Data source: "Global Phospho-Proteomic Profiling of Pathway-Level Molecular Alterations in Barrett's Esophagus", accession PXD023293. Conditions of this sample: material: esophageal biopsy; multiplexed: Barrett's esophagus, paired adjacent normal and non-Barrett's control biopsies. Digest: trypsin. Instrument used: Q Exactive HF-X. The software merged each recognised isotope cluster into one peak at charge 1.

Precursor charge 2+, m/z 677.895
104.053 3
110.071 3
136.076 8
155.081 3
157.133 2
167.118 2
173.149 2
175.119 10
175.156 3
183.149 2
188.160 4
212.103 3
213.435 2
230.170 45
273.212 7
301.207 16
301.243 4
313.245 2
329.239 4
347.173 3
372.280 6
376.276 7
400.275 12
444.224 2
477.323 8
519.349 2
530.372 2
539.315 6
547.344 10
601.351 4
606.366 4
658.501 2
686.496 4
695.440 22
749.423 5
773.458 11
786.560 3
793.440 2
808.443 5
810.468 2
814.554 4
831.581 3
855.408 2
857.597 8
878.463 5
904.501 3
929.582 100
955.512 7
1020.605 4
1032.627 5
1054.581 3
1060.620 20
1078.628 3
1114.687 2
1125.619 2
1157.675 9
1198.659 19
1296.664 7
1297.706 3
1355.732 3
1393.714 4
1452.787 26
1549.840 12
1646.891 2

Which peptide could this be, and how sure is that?
(tmt)-AVFMAETK(tmt)
Probability: 0.99
Lower-ranked matches: none

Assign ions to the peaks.
imm M 104.05
whole tag 230.17
a1 273.21
b1 301.21
a2 372.28
y1 376.28
b2 400.28
y2 477.32
a3 519.35
b3 547.34
y3 606.37
b5 749.42
y5 808.44
b6 878.46
y6 955.51
y7 1054.58